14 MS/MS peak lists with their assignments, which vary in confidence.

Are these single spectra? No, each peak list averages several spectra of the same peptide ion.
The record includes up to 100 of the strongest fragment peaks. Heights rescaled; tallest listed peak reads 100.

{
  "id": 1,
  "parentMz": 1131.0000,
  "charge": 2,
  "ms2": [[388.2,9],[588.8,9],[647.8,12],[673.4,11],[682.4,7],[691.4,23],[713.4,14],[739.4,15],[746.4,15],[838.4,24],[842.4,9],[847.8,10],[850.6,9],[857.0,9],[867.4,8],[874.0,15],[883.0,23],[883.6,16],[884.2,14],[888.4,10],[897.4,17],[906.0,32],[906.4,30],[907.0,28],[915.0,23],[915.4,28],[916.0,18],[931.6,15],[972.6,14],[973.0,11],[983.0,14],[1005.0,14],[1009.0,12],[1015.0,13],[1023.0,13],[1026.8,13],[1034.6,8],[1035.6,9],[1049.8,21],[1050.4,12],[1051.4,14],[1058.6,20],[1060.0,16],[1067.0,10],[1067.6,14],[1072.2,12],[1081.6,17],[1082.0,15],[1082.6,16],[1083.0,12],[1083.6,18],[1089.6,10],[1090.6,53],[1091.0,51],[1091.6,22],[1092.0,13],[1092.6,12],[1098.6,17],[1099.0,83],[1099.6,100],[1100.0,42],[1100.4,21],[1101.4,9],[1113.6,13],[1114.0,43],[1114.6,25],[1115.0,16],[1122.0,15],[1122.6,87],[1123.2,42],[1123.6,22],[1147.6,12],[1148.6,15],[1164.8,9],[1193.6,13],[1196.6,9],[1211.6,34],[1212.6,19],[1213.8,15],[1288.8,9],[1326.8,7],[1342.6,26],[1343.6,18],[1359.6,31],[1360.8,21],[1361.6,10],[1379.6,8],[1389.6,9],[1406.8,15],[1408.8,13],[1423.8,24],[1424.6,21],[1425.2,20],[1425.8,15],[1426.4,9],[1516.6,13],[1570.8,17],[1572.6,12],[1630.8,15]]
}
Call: FAVDEEFPDLSQHNNHM[Oxidation]SK, probability 99%
Calculated monoisotopic mass: 2259.9855 Da
Peak identities: {"746.4": "y6", "883.6": "y7 +H", "1098.6": "y9 +SQ", "1211.6": "y10 +L", "1326.8": "y11 +D", "1423.8": "y12 +P", "1570.8": "y13 +F", "850.6": "y14^2+ +E", "915.0": "y15^2+ +E", "972.6": "y16^2+ +D", "691.4": "b6", "838.4": "b7 +F", "1050.4": "b9 +PD", "1193.6": "y10-H2O", "906.0": "y15-H2O^2+", "673.4": "b6-H2O", "1122.0": "precursor-H2O^2+", "1212.6": "y10 isotope"}

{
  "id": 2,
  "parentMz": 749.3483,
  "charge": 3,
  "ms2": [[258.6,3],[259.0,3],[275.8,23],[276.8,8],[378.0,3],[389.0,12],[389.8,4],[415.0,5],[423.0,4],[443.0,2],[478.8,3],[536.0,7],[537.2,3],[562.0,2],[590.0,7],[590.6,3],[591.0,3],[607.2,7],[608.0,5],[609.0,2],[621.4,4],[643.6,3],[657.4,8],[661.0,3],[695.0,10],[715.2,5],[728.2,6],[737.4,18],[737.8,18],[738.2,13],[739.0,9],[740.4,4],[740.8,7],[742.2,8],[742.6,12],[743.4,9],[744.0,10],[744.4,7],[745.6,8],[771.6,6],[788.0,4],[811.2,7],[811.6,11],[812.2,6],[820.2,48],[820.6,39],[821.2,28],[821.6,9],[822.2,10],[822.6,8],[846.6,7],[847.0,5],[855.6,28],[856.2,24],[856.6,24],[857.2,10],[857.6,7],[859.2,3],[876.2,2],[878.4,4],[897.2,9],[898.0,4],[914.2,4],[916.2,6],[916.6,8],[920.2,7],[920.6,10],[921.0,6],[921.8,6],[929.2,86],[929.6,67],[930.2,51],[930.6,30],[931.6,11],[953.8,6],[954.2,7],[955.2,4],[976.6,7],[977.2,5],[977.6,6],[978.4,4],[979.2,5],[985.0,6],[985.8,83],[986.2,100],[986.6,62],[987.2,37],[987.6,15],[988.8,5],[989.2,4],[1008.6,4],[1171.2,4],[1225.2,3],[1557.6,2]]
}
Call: FQIFAPNQQQM[Oxidation]HVMDHMK, probability 98%
Calculated monoisotopic mass: 2245.0231 Da
Protein's organism: Danio rerio
Peak identities: {"897.2": "y7", "820.2": "y13^2+", "856.2": "y14^2+ +A", "929.2": "y15^2+ +F", "986.2": "y16^2+ +I", "389.0": "b3 +FQI", "607.2": "b5 +FA", "744.0": "b12^2+", "859.2": "b14^2+ +VM", "916.6": "b15^2+ +D", "985.0": "b16^2+ +H", "742.2": "y6-H2O", "811.6": "y13-H2O^2+", "920.6": "y15-H2O^2+"}

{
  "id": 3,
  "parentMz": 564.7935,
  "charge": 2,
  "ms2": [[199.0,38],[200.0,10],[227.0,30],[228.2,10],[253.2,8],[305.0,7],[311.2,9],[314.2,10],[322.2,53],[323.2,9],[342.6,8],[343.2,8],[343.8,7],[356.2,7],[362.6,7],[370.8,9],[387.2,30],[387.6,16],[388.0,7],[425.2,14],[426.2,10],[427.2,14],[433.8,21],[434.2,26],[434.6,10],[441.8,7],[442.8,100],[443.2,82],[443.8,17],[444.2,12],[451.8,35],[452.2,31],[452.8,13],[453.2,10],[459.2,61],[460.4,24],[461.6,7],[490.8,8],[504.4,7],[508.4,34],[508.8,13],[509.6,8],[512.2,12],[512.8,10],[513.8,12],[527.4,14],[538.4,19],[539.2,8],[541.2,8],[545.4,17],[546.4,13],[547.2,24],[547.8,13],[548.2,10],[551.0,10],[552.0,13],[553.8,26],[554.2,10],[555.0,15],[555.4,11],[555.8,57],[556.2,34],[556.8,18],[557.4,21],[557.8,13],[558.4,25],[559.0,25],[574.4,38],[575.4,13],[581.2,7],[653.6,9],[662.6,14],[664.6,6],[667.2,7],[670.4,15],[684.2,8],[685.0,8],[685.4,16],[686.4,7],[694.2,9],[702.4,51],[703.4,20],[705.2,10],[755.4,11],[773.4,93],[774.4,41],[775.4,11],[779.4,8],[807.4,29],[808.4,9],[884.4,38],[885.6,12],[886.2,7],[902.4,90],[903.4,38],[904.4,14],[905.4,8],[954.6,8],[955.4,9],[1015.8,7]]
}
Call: LLEAQDHFR, probability 99%
Calculated monoisotopic mass: 1127.5724 Da
Peak identities: {"322.2": "y2 +FR", "459.2": "y3 +H", "574.4": "y4 +D", "702.4": "y5 +Q", "773.4": "y6 +A", "387.2": "y6^2+", "902.4": "y7 +E", "451.8": "y7^2+", "508.4": "y8^2+ +L", "227.0": "b2 +LL", "356.2": "b3 +E", "427.2": "b4 +A", "555.4": "b5 +Q", "670.4": "b6 +D", "807.4": "b7 +H", "954.6": "b8 +F", "199.0": "a2", "779.4": "a7", "555.8": "precursor-H2O^2+", "460.4": "y3 isotope", "575.4": "y4 isotope", "703.4": "y5 isotope", "774.4": "y6 isotope", "808.4": "b7 isotope", "903.4": "y7 isotope"}

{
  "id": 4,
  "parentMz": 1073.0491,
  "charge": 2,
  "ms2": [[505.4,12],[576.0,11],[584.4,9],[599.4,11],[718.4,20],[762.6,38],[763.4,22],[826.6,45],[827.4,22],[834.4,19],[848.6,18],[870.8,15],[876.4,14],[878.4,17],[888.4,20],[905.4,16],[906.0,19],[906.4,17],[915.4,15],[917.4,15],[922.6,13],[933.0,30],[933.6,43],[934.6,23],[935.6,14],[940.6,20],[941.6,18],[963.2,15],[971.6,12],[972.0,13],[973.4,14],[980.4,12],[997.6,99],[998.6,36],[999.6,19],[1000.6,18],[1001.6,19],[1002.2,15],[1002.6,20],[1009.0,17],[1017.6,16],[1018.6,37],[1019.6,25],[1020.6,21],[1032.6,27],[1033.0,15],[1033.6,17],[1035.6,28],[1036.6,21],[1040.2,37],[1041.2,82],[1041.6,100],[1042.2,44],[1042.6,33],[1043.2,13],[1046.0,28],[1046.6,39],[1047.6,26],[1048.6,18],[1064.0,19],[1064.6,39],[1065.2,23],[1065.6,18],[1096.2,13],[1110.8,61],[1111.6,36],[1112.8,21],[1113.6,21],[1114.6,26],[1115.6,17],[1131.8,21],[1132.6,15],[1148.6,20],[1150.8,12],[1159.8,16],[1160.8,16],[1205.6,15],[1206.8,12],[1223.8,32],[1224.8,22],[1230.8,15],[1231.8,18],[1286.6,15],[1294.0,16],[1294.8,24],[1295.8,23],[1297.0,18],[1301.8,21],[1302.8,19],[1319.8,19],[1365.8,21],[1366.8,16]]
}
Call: FGNLYNAAAILGNPM[Oxidation]VAAHGK, probability 99%
Calculated monoisotopic mass: 2144.0837 Da
Peak identities: {"826.6": "y8", "940.6": "y9 +N", "997.6": "y10 +G", "1110.8": "y11 +L", "1223.8": "y12 +I", "1294.8": "y13 +A", "1365.8": "y14 +A", "922.6": "b9", "1035.6": "b10 +I", "1319.8": "b13 +LGN", "834.4": "b8-NH3", "1017.6": "b10-H2O", "1018.6": "b10-NH3", "1301.8": "b13-H2O", "827.4": "y8 isotope", "998.6": "y10 isotope", "1019.6": "b10-NH3 isotope", "1036.6": "b10 isotope", "1224.8": "y12 isotope", "1295.8": "y13 isotope", "1366.8": "y14 isotope"}

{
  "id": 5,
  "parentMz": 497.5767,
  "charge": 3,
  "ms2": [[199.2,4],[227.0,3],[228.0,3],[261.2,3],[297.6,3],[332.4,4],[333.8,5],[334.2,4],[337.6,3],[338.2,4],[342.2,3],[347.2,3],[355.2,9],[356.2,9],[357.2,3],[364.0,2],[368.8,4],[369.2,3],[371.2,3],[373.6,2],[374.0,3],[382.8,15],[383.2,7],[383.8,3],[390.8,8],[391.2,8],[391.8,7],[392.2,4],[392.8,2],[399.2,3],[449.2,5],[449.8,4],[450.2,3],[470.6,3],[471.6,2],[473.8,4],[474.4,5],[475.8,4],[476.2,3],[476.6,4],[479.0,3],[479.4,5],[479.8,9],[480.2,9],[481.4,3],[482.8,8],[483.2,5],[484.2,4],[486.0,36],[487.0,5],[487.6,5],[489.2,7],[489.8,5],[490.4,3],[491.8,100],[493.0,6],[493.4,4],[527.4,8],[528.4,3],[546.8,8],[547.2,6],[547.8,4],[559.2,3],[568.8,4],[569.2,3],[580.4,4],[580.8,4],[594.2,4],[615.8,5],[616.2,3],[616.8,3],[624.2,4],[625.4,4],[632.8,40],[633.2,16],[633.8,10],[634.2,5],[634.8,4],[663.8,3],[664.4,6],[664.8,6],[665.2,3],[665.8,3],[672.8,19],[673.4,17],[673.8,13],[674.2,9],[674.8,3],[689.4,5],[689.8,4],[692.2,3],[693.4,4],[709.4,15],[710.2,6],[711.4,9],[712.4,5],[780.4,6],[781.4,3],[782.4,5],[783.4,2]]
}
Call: KILGDPSADDM[Oxidation]ANK, probability 99%
Calculated monoisotopic mass: 1489.7083 Da
Peak identities: {"261.2": "y2 +NK", "709.4": "y6", "780.4": "y7 +A", "390.8": "y7^2+", "527.4": "b5", "711.4": "b7 +PS", "782.4": "b8 +A", "382.8": "b8-H2O^2+", "355.2": "b3 or y6^2+", "672.8": "b13^2+ or y13-H2O^2+", "491.8": "precursor-H2O^3+", "528.4": "b5 isotope", "712.4": "b7 isotope", "781.4": "y7 isotope", "783.4": "b8 isotope"}

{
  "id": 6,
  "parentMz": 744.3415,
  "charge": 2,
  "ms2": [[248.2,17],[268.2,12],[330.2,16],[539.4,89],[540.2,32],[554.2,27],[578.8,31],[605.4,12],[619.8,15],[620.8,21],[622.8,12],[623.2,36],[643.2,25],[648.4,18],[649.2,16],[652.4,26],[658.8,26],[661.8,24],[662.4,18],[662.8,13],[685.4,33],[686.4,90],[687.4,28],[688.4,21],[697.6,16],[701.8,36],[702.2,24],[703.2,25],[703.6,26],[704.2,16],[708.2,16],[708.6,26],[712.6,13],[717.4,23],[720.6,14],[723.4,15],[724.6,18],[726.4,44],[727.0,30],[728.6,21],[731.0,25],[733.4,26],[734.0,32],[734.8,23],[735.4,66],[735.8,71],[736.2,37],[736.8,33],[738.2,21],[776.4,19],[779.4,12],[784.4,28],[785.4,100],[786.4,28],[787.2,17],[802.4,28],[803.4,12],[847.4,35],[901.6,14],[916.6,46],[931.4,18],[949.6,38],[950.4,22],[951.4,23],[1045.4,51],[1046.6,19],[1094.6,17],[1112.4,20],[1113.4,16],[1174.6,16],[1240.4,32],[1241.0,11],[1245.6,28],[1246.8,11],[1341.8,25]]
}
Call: EIAEEMVM[Oxidation]YQTK, probability 99%
Calculated monoisotopic mass: 1486.6684 Da
Peak identities: {"248.2": "y2 +TK", "539.4": "y4 +YQ", "686.4": "y5 +M[Oxidation]", "785.4": "y6 +V", "916.6": "y7 +M", "1045.4": "y8 +E", "1174.6": "y9 +E", "1245.6": "y10 +A", "623.2": "y10^2+", "703.2": "b6", "802.4": "b7 +V", "949.6": "b8 +M[Oxidation]", "1112.4": "b9 +Y", "1240.4": "b10 +Q", "554.2": "b5-H2O", "685.4": "b6-H2O", "784.4": "b7-H2O", "931.4": "b8-H2O", "1094.6": "b9-H2O", "1341.8": "b11 or y11-NH3", "735.8": "precursor-H2O^2+", "687.4": "y5 isotope", "786.4": "y6 isotope", "803.4": "b7 isotope", "950.4": "b8 isotope", "1046.6": "y8 isotope", "1113.4": "b9 isotope"}

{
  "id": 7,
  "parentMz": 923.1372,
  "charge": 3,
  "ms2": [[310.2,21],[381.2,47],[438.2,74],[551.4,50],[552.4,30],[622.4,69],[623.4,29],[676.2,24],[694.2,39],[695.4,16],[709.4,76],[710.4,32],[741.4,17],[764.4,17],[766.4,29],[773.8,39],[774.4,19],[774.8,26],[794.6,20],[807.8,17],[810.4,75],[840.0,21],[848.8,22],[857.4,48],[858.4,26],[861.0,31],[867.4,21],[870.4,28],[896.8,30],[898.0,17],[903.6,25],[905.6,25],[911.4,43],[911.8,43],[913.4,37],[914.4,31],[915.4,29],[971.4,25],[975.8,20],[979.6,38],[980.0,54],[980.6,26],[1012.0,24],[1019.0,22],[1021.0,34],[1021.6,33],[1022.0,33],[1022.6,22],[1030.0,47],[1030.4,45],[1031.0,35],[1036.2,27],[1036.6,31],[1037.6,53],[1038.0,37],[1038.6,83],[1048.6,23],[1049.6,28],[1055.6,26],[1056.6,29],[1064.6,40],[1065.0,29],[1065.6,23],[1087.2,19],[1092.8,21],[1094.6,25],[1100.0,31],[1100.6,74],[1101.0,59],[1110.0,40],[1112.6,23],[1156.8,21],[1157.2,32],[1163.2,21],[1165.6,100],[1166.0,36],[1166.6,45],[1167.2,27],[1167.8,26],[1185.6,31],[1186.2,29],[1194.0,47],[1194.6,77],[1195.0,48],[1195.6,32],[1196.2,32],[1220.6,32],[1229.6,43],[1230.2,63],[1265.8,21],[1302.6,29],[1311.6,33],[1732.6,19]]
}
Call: ISMFTNPEQGGPANTSVLLTSAIGAYK, probability 90%
Calculated monoisotopic mass: 2766.3898 Da
Peak identities: {"310.2": "y2 +YK", "381.2": "y3 +A", "438.2": "y4 +G", "551.4": "y5 +I", "622.4": "y6 +A", "709.4": "y7 +S", "810.4": "y8 +T", "1036.6": "y10 +LL", "1037.6": "y21^2+", "1094.6": "y22^2+ +N", "694.2": "b6", "1048.6": "b9 +PEQ", "773.8": "b15^2+", "979.6": "b19^2+", "1030.0": "b20^2+ +T", "1165.6": "b23^2+ +SAI", "1194.0": "b24^2+ +G", "1229.6": "b25^2+ +A", "1311.6": "b26^2+ +Y", "905.6": "y9-H2O", "794.6": "y16-H2O^2+", "774.4": "b7-NH3", "764.4": "b15-H2O^2+", "857.4": "b17-H2O^2+", "1021.0": "b20-H2O^2+", "1064.6": "b21-H2O^2+", "1100.0": "b22-H2O^2+", "1156.8": "b23-H2O^2+", "1220.6": "b25-H2O^2+", "623.4": "y6 isotope", "710.4": "y7 isotope"}

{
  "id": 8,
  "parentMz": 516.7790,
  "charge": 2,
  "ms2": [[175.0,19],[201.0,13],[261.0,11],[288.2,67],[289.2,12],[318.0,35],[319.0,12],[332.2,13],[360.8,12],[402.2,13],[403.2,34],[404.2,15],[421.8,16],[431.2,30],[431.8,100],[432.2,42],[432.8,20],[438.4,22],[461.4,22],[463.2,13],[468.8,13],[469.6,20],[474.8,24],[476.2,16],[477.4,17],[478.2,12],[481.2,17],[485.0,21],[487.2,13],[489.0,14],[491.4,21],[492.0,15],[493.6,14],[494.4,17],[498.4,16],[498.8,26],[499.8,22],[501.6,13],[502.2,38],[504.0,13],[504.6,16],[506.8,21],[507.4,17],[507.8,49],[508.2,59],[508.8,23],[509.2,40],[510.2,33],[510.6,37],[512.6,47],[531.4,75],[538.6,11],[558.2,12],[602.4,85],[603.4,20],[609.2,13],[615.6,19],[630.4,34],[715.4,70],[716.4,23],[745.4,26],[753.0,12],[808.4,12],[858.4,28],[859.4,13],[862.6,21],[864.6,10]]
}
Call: AVM[Oxidation]LAQDIR, probability 99%
Calculated monoisotopic mass: 1031.5434 Da
Peak identities: {"175.0": "y1 +R", "288.2": "y2 +I", "403.2": "y3 +D", "531.4": "y4 +Q", "602.4": "y5 +A", "715.4": "y6 +L", "862.6": "y7 +M[Oxidation]", "431.8": "y7^2+", "318.0": "b3 +AVM[Oxidation]", "431.2": "b4 +L", "502.2": "b5 +A", "630.4": "b6 +Q", "745.4": "b7 +D", "858.4": "b8 +I", "508.2": "precursor-H2O^2+", "603.4": "y5 isotope", "716.4": "y6 isotope", "859.4": "b8 isotope"}

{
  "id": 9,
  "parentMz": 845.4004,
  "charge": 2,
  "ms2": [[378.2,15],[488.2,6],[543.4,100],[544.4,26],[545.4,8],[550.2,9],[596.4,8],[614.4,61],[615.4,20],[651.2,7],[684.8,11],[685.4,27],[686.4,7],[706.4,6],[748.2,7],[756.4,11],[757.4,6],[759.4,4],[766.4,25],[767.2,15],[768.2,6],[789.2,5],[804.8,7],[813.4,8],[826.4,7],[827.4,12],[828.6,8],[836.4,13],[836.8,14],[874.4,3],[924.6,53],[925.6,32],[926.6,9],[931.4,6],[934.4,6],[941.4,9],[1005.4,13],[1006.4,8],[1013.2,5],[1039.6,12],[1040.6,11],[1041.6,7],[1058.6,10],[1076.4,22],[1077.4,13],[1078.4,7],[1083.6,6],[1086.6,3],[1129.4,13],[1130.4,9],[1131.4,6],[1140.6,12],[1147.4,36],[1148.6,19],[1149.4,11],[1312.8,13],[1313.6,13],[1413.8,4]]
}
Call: MM[Oxidation]VGDTDPAAAAPGTIR, probability 50%; or M[Oxidation]MVGDTDPAAAAPGTIR, probability 50%
Peak identities (best match): {"543.4": "y5", "614.4": "y6 +A", "685.4": "y7 +A", "756.4": "y8 +A", "827.4": "y9 +A", "924.6": "y10 +P", "1039.6": "y11 +D", "1140.6": "y12 +T", "1312.8": "y14 +GD", "706.4": "y15^2+ +V", "378.2": "b3 +MM[Oxidation]V", "550.2": "b5 +GD", "651.2": "b6 +T", "766.4": "b7 +D", "934.4": "b9 +PA", "1005.4": "b10 +A", "1076.4": "b11 +A", "1147.4": "b12 +A", "596.4": "y6-H2O", "748.2": "b7-H2O", "1129.4": "b12-H2O", "836.4": "precursor-H2O^2+", "544.4": "y5 isotope", "615.4": "y6 isotope", "686.4": "y7 isotope", "757.4": "y8 isotope", "925.6": "y10 isotope", "1006.4": "b10 isotope", "1077.4": "b11 isotope", "1130.4": "b12-H2O isotope", "1148.6": "b12 isotope"}

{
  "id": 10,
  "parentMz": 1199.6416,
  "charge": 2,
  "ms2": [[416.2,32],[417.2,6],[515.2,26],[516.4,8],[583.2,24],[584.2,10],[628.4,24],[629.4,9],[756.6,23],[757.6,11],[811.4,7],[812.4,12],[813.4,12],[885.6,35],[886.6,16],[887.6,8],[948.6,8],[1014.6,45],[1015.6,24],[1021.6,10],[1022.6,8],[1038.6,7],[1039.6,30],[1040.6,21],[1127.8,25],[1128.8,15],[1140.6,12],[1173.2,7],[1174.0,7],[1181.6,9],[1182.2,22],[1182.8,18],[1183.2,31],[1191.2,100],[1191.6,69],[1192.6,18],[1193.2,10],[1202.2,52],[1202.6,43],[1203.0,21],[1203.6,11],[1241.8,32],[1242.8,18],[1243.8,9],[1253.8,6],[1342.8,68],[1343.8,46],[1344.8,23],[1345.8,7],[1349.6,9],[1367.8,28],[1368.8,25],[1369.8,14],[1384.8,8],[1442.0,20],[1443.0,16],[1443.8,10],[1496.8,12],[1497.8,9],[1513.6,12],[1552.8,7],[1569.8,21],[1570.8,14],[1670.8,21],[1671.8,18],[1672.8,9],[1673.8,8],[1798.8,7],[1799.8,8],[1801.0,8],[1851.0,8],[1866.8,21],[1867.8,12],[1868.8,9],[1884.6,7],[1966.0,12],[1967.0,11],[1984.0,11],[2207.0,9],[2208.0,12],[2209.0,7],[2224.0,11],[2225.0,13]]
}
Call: QLMNLQTQVTNLEEQIVQLR, probability 99%
Calculated monoisotopic mass: 2397.2686 Da
Peak identities: {"416.2": "y3 +QLR", "515.2": "y4 +V", "628.4": "y5 +I", "756.6": "y6 +Q", "885.6": "y7 +E", "1014.6": "y8 +E", "1127.8": "y9 +L", "1241.8": "y10 +N", "1342.8": "y11 +T", "1442.0": "y12 +V", "1569.8": "y13 +Q", "1670.8": "y14 +T", "1798.8": "y15 +Q", "1384.8": "b12", "1513.6": "b13 +E", "2224.0": "b19", "1552.8": "y13-NH3", "583.2": "b5-NH3", "811.4": "b7-H2O", "812.4": "b7-NH3", "1038.6": "b9-H2O", "1039.6": "b9-NH3", "1140.6": "b10-NH3", "1253.8": "b11-H2O", "1367.8": "b12-NH3", "1496.8": "b13-NH3", "1966.0": "b17-NH3", "1191.6": "precursor-NH3^2+", "417.2": "y3 isotope", "584.2": "b5-NH3 isotope", "629.4": "y5 isotope", "757.6": "y6 isotope", "886.6": "y7 isotope", "1015.6": "y8 isotope", "1040.6": "b9-NH3 isotope", "1128.8": "y9 isotope", "1242.8": "y10 isotope", "1343.8": "y11 isotope", "1368.8": "b12-NH3 isotope", "1443.0": "y12 isotope", "1497.8": "b13-NH3 isotope", "1570.8": "y13 isotope", "1671.8": "y14 isotope", "1799.8": "y15 isotope", "1967.0": "b17-NH3 isotope", "2225.0": "b19 isotope"}

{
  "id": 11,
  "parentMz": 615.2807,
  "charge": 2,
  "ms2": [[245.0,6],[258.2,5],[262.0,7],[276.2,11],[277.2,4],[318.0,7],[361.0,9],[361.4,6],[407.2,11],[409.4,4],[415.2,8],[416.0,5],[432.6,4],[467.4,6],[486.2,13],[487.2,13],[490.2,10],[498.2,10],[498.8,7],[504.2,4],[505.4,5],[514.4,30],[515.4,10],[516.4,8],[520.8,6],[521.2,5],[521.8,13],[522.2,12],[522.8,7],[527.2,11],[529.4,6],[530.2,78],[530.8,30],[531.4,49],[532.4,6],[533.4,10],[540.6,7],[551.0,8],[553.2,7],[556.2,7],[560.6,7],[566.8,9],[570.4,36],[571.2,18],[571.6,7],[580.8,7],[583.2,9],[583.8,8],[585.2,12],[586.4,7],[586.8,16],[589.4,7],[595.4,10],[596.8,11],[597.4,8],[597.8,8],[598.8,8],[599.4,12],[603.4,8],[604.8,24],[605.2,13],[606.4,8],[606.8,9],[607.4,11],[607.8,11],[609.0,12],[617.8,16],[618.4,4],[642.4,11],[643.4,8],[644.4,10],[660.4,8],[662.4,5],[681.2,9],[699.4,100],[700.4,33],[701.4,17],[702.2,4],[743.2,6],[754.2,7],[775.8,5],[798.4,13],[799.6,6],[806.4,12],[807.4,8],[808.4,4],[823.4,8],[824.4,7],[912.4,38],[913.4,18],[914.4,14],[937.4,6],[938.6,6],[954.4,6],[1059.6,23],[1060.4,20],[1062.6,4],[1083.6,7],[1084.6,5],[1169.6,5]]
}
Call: AVM[Oxidation]NVEYMEK, probability 99%
Calculated monoisotopic mass: 1228.5468 Da
Peak identities: {"276.2": "y2 +EK", "407.2": "y3 +M", "570.4": "y4 +Y", "699.4": "y5 +E", "798.4": "y6 +V", "912.4": "y7 +N", "1059.6": "y8 +M[Oxidation]", "530.2": "y8^2+", "660.4": "b6", "823.4": "b7 +Y", "954.4": "b8 +M", "1083.6": "b9 +E", "258.2": "y2-H2O", "415.2": "b4-NH3", "514.4": "b5-NH3", "642.4": "b6-H2O", "806.4": "b7-NH3", "937.4": "b8-NH3", "515.4": "b5-NH3 isotope", "700.4": "y5 isotope", "799.6": "y6 isotope", "807.4": "b7-NH3 isotope", "913.4": "y7 isotope", "1060.4": "y8 isotope", "1084.6": "b9 isotope"}

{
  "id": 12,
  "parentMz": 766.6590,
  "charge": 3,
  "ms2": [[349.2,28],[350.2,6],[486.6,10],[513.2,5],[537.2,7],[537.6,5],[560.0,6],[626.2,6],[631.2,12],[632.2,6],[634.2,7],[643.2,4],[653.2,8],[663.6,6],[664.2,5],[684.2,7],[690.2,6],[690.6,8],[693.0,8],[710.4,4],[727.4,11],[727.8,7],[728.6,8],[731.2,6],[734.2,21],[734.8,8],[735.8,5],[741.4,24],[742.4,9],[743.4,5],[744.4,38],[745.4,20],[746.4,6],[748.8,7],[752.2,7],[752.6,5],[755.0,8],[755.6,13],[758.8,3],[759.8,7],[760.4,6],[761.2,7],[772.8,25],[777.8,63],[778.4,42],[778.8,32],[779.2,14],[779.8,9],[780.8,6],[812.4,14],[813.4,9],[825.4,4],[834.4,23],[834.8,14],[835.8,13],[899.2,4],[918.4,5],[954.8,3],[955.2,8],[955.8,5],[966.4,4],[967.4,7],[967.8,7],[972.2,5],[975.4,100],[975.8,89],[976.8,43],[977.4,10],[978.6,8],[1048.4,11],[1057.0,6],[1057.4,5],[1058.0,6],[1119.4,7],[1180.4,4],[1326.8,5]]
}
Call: NAYPGQISSNM[Oxidation]FC[Carbamidomethyl]AGFM[Oxidation]EGGK, probability 99%
Calculated monoisotopic mass: 2296.9551 Da
Peak identities: {"537.2": "y5", "741.4": "y7 +GF", "812.4": "y8 +A", "1119.4": "y10 +FC[Carbamidomethyl]", "734.2": "y13^2+ +SNM[Oxidation]", "777.8": "y14^2+ +S", "834.4": "y15^2+ +I", "975.4": "y18^2+ +PGQ", "1057.0": "y19^2+ +Y", "349.2": "b3 +NAY", "631.2": "b6 +PGQ", "744.4": "b7 +I", "955.2": "b17^2+", "727.4": "b7-NH3", "350.2": "b3 isotope", "632.2": "b6 isotope", "742.4": "y7 isotope", "745.4": "b7 isotope"}

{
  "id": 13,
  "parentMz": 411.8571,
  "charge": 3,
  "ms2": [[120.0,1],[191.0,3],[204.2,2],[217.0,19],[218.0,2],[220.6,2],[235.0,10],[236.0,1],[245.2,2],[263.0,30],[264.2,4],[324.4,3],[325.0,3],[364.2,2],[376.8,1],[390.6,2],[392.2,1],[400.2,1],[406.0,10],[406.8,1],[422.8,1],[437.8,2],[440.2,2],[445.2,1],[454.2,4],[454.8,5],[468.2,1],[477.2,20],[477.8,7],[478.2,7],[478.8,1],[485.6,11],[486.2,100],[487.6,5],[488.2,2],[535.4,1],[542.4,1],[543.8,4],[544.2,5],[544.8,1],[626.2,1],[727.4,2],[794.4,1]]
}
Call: FDPM[Oxidation]TGEVHGK, probability 99%
Calculated monoisotopic mass: 1232.5496 Da
Protein's organism: Danio rerio
Peak identities: {"440.2": "y4", "727.4": "y7 +TGE", "486.2": "y9^2+ +PM[Oxidation]", "543.8": "y10^2+ +D", "263.0": "b2 +FD", "477.2": "y9-H2O^2+", "235.0": "a2", "406.0": "precursor-H2O^3+"}

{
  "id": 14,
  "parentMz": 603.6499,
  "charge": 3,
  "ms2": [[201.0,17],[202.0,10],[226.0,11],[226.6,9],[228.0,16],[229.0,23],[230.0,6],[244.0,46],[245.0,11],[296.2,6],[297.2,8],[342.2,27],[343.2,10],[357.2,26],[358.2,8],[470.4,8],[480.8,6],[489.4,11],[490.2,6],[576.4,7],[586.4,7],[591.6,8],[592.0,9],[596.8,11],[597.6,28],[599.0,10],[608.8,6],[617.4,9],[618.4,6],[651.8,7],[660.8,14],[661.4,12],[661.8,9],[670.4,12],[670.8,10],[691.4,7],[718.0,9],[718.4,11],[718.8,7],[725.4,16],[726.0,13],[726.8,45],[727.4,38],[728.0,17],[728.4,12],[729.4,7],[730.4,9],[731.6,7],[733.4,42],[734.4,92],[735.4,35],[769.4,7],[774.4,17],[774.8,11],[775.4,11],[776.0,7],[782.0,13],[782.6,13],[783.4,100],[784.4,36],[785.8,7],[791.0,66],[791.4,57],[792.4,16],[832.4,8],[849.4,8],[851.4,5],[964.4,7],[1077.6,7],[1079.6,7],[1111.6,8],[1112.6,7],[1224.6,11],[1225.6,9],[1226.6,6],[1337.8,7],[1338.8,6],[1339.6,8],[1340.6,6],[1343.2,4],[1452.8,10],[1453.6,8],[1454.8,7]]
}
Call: DLIFSDSATELM[Oxidation]LLPK, probability 99%
Calculated monoisotopic mass: 1807.9278 Da
Peak identities: {"244.0": "y2 +PK", "357.2": "y3 +L", "470.4": "y4 +L", "730.4": "y6 +LM[Oxidation]", "480.8": "y8^2+ +TE", "660.8": "y12^2+", "734.4": "y13^2+ +F", "791.0": "y14^2+ +I", "229.0": "b2 +DL", "342.2": "b3 +I", "489.4": "b4 +F", "576.4": "b5 +S", "691.4": "b6 +D", "849.4": "b8 +SA", "1079.6": "b10 +TE", "596.8": "b11^2+ +L", "1339.6": "b12 +M[Oxidation]", "670.4": "b12^2+", "1452.8": "b13 +L", "726.8": "b13^2+", "783.4": "b14^2+ +L", "832.4": "b15^2+ +P", "226.0": "y2-H2O", "651.8": "y12-H2O^2+", "725.4": "y13-H2O^2+", "782.0": "y14-H2O^2+", "718.0": "b13-H2O^2+", "774.4": "b14-H2O^2+", "201.0": "a2", "617.4": "y5 or y11^2+", "597.6": "precursor-H2O^3+", "358.2": "y3 isotope", "1340.6": "b12 isotope"}

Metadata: The sample was sourced from Danio rerio. Dissociation method: CID. Fragments were measured at unit resolution, so match them within 0.5 m/z.